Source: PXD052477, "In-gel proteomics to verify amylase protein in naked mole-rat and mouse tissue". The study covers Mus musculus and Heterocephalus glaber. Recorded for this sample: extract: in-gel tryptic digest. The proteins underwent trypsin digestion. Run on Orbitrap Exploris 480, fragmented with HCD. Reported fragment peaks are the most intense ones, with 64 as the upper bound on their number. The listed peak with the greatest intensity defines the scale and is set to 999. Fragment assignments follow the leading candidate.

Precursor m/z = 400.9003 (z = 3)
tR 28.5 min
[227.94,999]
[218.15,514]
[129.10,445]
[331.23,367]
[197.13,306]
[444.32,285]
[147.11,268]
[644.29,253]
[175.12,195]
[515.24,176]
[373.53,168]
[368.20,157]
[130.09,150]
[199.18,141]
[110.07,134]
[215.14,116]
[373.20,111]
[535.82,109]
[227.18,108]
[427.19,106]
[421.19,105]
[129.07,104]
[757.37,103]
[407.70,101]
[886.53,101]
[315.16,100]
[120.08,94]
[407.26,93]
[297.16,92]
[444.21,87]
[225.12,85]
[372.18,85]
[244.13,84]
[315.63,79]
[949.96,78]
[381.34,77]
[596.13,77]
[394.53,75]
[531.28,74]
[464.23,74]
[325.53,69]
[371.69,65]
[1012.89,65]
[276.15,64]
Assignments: 147.11 y1, 218.15 y2, 331.23 y3, 444.32 y4, 886.53 y8, 315.16 b3, 515.24 b5, 644.29 b6, 757.37 b7, 129.10 y1-H2O, 130.09 y1-NH3, 297.16 b3-H2O, 368.20 b4-H2O, 444.21 DKAE internal
Sequence: ADKAEEIIIAK
Confidence: 0.99
Precursor error: +2.4 ppm; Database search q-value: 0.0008; Protein: Tubulin-specific chaperone E (Tbce, Q8CIV8); Location: 348-358; Order taken from the database: A1-K3, A4-E5